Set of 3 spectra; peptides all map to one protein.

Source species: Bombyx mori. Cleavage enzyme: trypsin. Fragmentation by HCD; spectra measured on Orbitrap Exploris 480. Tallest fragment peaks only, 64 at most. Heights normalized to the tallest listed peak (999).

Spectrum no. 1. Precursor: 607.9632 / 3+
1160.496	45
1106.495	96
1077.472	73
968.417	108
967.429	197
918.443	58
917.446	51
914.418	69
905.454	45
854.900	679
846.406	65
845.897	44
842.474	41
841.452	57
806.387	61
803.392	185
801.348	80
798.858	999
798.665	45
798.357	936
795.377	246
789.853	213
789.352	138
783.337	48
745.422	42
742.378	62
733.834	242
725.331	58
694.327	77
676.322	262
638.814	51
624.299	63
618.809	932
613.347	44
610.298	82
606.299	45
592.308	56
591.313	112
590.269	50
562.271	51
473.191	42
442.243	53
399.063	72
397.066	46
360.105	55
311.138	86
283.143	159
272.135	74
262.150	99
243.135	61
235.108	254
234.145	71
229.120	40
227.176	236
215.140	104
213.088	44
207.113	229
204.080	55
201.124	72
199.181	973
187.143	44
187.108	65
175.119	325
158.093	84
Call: ILEDDIRGDTSGNFNR
How sure: 0.99
Alternatives: none
Fragment matches: 158.093: y1-17; 175.119: y1; 199.181: a2; 201.124: internal DI-28; 215.140: internal LE-28; 227.176: b2; 229.120: internal DI; 243.135: internal LE; 272.135: y2-17; 360.105: internal EDD; 442.243: internal DIRG; 473.191: internal LEDD; 562.271: y10^2; 590.269: y5-17; 610.298: y11-17^2; 618.809: y11^2; 676.322: y12^2; 694.327: y6; 733.834: y13^2; 789.352: y14-18^2; 789.853: y14-18^2 iso1; 795.377: y7; 798.357: y14^2; 798.858: y14^2 iso1; 845.897: y15-18^2; 846.406: y15-18^2 iso1; 854.900: y15^2; 967.429: y9; 1106.495: y10-17

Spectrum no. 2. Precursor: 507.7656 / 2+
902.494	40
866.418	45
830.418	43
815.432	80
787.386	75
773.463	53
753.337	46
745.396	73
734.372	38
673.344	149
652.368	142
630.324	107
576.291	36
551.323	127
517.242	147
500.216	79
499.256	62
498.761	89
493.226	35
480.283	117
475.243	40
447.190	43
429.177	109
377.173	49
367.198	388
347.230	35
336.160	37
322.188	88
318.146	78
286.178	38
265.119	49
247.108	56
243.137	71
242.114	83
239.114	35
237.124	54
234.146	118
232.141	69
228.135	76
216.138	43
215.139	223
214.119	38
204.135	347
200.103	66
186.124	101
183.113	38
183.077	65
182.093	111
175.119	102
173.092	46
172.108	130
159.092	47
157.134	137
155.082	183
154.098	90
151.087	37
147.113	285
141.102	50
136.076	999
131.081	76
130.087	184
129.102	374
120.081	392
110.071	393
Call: QAYTAIYGK
How sure: 0.99
Alternatives: none
Fragment matches: 129.102: y1-18; 130.087: y1-17; 136.076: imm. Y; 147.113: y1; 155.082: internal TA-18; 172.108: a2; 173.092: internal TA; 182.093: b2-18; 183.077: b2-17; 186.124: y2-18; 200.103: b2; 204.135: y2; 237.124: internal YT-28; 247.108: internal YT-18; 265.119: internal YT; 286.178: internal TAI; 367.198: y3; 447.190: b4-17; 480.283: y4; 498.761: precursor-18^2; 499.256: precursor-17^2; 517.242: b5-18; 551.323: y5; 630.324: b6-18; 652.368: y6; 815.432: y7
Probably co-isolated: LNNPTGGWR, 2+, precursor 507.76. Ions: 175.119: y1; 228.135: b2; 475.243: y4; 576.291: y5; 673.344: y6; 787.386: y7

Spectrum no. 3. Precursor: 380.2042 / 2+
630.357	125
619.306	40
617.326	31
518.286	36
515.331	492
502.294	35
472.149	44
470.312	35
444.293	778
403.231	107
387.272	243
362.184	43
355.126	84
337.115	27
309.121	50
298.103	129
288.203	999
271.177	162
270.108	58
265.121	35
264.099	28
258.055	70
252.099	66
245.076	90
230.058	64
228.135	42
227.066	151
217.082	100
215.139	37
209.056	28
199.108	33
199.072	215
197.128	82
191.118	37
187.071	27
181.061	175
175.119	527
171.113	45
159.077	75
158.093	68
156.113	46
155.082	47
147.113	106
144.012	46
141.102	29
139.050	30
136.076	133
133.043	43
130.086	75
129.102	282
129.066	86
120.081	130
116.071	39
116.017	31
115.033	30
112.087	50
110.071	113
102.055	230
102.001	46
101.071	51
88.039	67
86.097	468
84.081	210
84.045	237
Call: EDAGVLR
How sure: 0.99
Alternatives: none
Fragment matches: 84.045: imm. E-18; 86.097: imm. L/I; 88.039: imm. D; 101.071: internal AG-28; 102.055: a1; 112.087: imm. R-17; 129.066: internal AG; 158.093: y1-17; 159.077: internal DA-28; 175.119: y1; 187.071: internal DA; 217.082: a2; 227.066: b2-18; 228.135: internal AGV; 245.076: b2; 271.177: y2-17; 288.203: y2; 298.103: b3-18; 355.126: b4-18; 387.272: y3; 444.293: y4; 515.331: y5; 630.357: y6

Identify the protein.
Annexin (Anxb13, Q8WPH0).

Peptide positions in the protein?
EDAGVLR (186-192), QAYTAIYGK (294-302), ILEDDIRGDTSGNFNR (303-318).

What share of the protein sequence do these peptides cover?
32/486 residues (7%).